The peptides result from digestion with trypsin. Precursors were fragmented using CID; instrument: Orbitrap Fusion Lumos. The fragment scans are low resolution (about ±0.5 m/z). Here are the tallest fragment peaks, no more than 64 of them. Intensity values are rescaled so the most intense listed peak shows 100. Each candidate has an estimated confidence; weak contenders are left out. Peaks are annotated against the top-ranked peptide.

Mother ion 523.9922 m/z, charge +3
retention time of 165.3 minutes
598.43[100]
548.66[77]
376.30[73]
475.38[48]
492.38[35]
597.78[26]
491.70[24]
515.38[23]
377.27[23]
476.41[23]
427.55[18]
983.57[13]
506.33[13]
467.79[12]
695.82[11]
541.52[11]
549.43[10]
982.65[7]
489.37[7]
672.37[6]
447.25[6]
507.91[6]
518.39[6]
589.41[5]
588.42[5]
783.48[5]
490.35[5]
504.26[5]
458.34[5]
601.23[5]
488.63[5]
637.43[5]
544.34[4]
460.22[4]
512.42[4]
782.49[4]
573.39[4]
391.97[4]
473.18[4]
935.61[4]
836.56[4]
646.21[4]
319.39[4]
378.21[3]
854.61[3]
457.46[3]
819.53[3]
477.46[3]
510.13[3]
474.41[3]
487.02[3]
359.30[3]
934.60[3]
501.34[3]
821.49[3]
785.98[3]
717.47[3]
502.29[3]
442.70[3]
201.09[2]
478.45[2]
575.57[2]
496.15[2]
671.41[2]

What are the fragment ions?
376.30 [y1+ +K[TMT6plex]], 475.38 [y2+ +V], 588.42 [y3+ +L], 717.47 [y4+ +E], 782.49 [b5+], 427.55 [b6++ +A], 982.65 [b7+ +E], 491.70 [b7++], 548.66 [b8++ +L], 597.78 [b9++ +V], 544.34 [a3+], 377.27 [y1+ iso1]

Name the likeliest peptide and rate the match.
[TMT6plex]-VQDPLAELVK[TMT6plex]
Reliability: very strong
Alternatives: none in contention